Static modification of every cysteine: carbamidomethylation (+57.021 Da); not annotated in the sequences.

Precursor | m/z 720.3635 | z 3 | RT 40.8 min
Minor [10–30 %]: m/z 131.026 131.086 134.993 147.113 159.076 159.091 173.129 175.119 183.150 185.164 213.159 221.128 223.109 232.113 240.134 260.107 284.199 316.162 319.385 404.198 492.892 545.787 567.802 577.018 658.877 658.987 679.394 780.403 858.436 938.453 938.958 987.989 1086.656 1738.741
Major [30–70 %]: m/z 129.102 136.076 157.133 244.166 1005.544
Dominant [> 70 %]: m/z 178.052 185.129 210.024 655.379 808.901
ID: IAVCVGTVVDDERLLDCPK 90%
Modifications: only the fixed ones | Calculated mass: 2158.0762 Da | Error: -3.5 ppm | Explained intensity: 38%
Fragment ions: y1-H2O at 129.10 | y1 at 147.11 | a2 at 157.13 | b2 at 185.13 | y2 at 244.17 | b3 at 284.20 | y3 at 404.20 | y14^2 at 808.90 | y15^2 at 858.44 | y16^2 at 938.45 | y16^2 13C at 938.96 | y17^2 at 987.99

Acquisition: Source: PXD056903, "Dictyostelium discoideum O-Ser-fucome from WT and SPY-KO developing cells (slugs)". The origin of the sample is Dictyostelium discoideum. Experimental condition: strain: AX3; genotype: wild type; treatment: immunoprecipitation with anti-O-Ser-fucose antibody; extract: anti-FOS immunoprecipitate. Enzyme: trypsin. For these measurements the instrument was Q Exactive Plus and fragmentation was done by HCD.